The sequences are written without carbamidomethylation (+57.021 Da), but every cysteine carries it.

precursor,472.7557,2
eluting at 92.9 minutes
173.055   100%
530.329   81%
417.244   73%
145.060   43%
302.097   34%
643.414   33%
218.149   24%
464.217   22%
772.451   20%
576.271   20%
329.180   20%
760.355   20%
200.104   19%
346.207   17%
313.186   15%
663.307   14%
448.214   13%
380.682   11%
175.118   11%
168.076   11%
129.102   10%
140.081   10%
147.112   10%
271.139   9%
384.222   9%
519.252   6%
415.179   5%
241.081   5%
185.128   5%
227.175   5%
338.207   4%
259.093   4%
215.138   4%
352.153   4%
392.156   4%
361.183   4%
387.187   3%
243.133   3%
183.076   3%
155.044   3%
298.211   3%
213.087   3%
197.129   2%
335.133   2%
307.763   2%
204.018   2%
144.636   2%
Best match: (carb)-EEILAQAK
Probability: 90%
Calculated monoisotopic mass: 943.4975 Da
Cleavages seen: 7 of 7
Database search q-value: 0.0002
Protein: Myosin-9 (MYH9, P35579)
Protein positions: 1662-1669
Order taken from the database: none
Fragment annotation:
173.055   100% b1
530.329   81% y5
417.244   73% y4
145.060   43% a1
302.097   34% b2
643.414   33% y6
218.149   24% y2
464.217   22% ?
772.451   20% y7
576.271   20% ?
329.180   20% y3-NH3
760.355   20% ?
200.104   19% internal AQ
346.207   17% y3
313.186   15% internal LAQ
663.307   14% ?
448.214   13% ?
380.682   11% ?
175.118   11% ?
168.076   11% ?
129.102   10% y1-H2O
140.081   10% ?
147.112   10% y1
271.139   9% internal AQA
384.222   9% internal LAQA
519.252   6% ?
415.179   5% b3
241.081   5% ?
185.128   5% internal LA
227.175   5% internal IL
338.207   4% ?
259.093   4% ?
215.138   4% internal EI-CO
352.153   4% ?
392.156   4% ?
361.183   4% ?
387.187   3% a3
243.133   3% internal EI
183.076   3% ?
155.044   3% ?
298.211   3% internal ILA
213.087   3% ?
197.129   2% ?
335.133   2% ?
307.763   2% ?
204.018   2% ?
144.636   2% ?

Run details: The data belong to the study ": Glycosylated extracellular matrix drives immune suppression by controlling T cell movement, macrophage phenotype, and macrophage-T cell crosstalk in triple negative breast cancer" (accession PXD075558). The biological source of the sample is Homo sapiens. The peptides come from proteins digested with trypsin. Note that the instrument was Q Exactive.